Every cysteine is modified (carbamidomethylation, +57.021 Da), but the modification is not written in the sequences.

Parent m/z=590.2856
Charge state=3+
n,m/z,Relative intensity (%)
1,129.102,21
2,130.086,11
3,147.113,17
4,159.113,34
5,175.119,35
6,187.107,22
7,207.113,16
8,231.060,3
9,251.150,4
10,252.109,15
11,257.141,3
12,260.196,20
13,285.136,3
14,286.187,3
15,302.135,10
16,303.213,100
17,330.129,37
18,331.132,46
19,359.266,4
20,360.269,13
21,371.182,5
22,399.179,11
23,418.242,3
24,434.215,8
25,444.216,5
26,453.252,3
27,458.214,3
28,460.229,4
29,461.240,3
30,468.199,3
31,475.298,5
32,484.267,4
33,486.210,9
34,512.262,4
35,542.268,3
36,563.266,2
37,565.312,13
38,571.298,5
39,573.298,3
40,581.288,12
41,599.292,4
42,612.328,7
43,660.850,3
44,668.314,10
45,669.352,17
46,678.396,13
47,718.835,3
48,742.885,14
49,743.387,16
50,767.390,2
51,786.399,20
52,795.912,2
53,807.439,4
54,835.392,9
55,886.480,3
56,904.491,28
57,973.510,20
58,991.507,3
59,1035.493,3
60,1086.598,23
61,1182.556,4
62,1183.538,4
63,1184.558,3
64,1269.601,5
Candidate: VSFGGHLS[Phospho]PELFDKR
Match probability: 0.99
PTMs: phosphorylation on S8
Chemical formula: C77H118N21O25P
Calculated mass: 1767.8345 Da
Precursor mass error: +0.2 ppm
Explained intensity: 56%
Identified fragments: 303.213 [y2]; 175.119 [y1]; 159.113 [a2]; 904.491 [y7]; 1086.598 [y9-H3PO4]; 187.107 [b2]; 786.399 [y14-H3PO4^2]; 973.510 [y8-H3PO4]; 669.352 [y12-H3PO4^2]; 743.387 [y13-H3PO4^2 13C]; 252.109 [GGH internal]; 742.885 [y13-H3PO4^2]; 678.396 [y5]; 565.312 [y4]; 399.179 [FGGH internal]; 835.392 [y14^2]; 612.328 [y10-H3PO4^2]; 251.150 [HL internal]; 807.439 [y6]; 886.480 [y7-H2O]; 418.242 [y3]; 1184.558 [y9]; 286.187 [y2-NH3]; 767.390 [b8-H3PO4]

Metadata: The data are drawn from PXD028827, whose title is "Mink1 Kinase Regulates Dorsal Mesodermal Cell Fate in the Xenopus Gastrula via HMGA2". The sample comes from Xenopus tropicalis. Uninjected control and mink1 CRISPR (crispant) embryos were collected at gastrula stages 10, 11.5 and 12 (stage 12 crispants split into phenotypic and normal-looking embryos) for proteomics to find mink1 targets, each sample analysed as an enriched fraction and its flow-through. Conditions of this sample: material: whole embryo lysate, soluble fraction; genotype: wild type; treatment: uninjected control; time: stage 11.5. MS used: LTQ Orbitrap Elite.